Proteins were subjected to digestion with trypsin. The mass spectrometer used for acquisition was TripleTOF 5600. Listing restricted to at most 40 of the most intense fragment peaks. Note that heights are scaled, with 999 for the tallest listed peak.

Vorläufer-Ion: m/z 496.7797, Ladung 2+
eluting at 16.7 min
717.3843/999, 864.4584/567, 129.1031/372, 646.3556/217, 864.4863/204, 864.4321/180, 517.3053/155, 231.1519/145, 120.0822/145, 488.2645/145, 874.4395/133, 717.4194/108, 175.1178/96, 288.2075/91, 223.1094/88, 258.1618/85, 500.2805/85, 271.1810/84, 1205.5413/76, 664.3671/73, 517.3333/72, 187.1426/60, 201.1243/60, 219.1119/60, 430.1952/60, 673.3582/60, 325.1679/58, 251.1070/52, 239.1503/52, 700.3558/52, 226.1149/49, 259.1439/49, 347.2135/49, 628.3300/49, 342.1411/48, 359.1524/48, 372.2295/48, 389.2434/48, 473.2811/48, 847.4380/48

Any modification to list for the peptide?
No reportable modification.

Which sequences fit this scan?
KFAEQTLR
Match confidence: firm
Other candidates: none

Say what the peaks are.
175.1178 -> y1; 288.2075 -> y2; 389.2434 -> y3; 517.3053 -> y4; 646.3556 -> y5; 717.3843 -> y6; 864.4584 -> y7; 347.2135 -> b3; 271.1810 -> y2-NH3; 372.2295 -> y3-NH3; 500.2805 -> y4-NH3; 628.3300 -> y5-H2O; 700.3558 -> y6-NH3; 847.4380 -> y7-NH3; 258.1618 -> b2-H2O; 259.1439 -> b2-NH3; 488.2645 -> p-NH3^2+; 219.1119 -> internal FA; 359.1524 -> internal EQT; 430.1952 -> internal AEQT; 120.0822 -> imm. F

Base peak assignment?
The peak at m/z 717.3843 comes from y6, that is, the last 6 residues (AEQTLR), charge 1+.